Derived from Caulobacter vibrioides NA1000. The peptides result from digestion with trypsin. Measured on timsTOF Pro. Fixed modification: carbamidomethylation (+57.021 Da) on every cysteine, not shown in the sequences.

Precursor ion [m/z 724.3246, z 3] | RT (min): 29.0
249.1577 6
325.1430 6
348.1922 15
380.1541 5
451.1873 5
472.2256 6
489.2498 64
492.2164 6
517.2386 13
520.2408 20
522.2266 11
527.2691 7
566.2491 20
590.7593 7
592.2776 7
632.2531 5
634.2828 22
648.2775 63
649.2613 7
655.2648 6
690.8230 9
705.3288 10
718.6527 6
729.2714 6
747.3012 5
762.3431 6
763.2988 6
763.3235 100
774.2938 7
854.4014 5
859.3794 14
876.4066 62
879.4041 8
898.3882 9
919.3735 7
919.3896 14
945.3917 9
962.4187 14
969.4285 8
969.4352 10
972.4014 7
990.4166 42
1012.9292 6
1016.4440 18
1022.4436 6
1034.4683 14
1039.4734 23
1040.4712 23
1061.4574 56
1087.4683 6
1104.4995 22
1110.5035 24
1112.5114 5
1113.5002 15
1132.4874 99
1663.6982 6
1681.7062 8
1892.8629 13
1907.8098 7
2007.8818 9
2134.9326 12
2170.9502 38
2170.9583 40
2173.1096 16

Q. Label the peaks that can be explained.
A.
mz,ion
325.1430,y5++
348.1922,internal-AYI
451.1873,b9-H2O++
472.2256,y4-NH3+
489.2498,y4+
520.2408,y8++
522.2266,b11-H2O++
632.2531,y5-NH3+
648.2775,b13++
718.6527,precursor-NH3+++
763.3235,y6+
859.3794,y7-NH3+
876.4066,y7+
919.3735,b9+
962.4187,a10+
972.4014,b10-H2O+
990.4166,b10+
1012.9292,b19++
1022.4436,y8-NH3+
1039.4734,y8+
1040.4712,y8+ 13C
1061.4574,b11+
1104.4995,a12+
1110.5035,y9+
1132.4874,b12+
1892.8629,y18+
2007.8818,y19+
2170.9502,precursor+

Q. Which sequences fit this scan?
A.
* YDKEGPGGDAAAYINCPMNK (99%)

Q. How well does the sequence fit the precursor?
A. By calculation the m/z is 724.3226, which means an error of +2.8 ppm.

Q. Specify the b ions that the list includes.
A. b9, b10, b11, b12, b13 and b19.